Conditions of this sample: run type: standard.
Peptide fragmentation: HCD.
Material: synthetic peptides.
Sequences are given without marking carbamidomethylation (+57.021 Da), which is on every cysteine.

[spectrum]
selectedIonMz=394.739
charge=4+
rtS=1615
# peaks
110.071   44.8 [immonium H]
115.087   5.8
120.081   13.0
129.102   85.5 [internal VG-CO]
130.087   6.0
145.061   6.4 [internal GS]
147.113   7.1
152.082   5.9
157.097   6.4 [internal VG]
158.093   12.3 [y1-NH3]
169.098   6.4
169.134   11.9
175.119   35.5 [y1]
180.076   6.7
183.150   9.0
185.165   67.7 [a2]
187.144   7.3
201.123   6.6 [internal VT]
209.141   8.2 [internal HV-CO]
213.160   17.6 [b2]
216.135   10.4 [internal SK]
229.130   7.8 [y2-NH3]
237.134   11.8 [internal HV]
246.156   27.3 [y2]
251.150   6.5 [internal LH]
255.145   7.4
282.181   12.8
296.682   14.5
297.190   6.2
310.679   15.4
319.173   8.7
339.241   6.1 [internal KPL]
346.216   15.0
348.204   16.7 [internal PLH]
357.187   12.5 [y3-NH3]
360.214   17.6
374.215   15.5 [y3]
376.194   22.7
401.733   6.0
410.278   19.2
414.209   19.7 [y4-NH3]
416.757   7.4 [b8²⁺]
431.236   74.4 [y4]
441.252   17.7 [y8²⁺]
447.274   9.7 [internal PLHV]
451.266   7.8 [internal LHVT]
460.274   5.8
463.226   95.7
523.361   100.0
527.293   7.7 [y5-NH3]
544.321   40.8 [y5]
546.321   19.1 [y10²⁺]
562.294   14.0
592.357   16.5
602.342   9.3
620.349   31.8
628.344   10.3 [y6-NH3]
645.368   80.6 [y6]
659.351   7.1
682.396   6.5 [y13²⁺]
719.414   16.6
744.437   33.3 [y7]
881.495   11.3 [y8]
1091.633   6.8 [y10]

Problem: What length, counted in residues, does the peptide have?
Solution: 15 residues.

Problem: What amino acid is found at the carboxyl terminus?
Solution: R (arginine).

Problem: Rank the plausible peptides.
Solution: IVGSKPLHVTLGQAR (prob. 99%)